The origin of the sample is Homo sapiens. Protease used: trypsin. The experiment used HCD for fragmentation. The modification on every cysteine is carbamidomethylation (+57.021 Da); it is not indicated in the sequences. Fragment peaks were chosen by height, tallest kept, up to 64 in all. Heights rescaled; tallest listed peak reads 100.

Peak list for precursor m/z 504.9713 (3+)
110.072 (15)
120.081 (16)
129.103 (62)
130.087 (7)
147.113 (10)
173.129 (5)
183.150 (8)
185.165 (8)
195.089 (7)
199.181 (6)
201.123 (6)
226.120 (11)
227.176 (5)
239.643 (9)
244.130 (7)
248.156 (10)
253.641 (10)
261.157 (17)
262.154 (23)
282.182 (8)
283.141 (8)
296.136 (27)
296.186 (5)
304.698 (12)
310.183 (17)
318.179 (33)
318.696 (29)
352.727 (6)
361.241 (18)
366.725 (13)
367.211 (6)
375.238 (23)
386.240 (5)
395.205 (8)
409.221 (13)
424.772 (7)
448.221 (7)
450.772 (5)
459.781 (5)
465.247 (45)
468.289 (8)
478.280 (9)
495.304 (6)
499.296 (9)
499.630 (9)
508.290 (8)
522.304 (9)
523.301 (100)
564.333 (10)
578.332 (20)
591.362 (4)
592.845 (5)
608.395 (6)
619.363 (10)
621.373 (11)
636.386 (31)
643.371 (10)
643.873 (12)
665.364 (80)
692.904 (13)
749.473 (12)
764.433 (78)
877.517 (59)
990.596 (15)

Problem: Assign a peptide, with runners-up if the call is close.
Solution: KVTGHILVSLFGNK
Match probability: 99%

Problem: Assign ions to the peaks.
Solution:
- 110.072: imm H
- 120.081: imm F
- 129.103: y1-H2O
- 130.087: y1-NH3
- 147.113: y1
- 173.129: internal VT-CO
- 195.089: internal GH
- 199.181: internal IL-CO
- 201.123: internal VT
- 227.176: internal IL
- 244.130: y2-NH3
- 253.641: b5-NH3++
- 261.157: y2
- 262.154: b5++
- 296.136: internal TGH
- 310.183: b6-NH3++
- 318.179: y3
- 318.696: b6++
- 366.725: b7-NH3++
- 375.238: b7++
- 386.240: b4
- 395.205: internal VTGH
- 409.221: internal TGHI
- 424.772: b8++
- 448.221: y4-NH3
- 465.247: y4
- 468.289: b9++
- 495.304: a5
- 499.296: p-NH3+++
- 499.630: p-NH3+++ isotope
- 523.301: b5
- 564.333: y10++
- 578.332: y5
- 592.845: y11++
- 619.363: b6-NH3
- 636.386: b6
- 643.371: y12++
- 643.873: y12++ isotope
- 665.364: y6
- 692.904: y13++
- 749.473: b7
- 764.433: y7
- 877.517: y8
- 990.596: y9

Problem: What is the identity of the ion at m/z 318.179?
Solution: m/z 318.179: y3, the last 3 residues (GNK), charge 1+.

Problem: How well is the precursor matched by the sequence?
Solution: The calculated m/z equals 504.9681; accordingly, the error equals +6.4 ppm.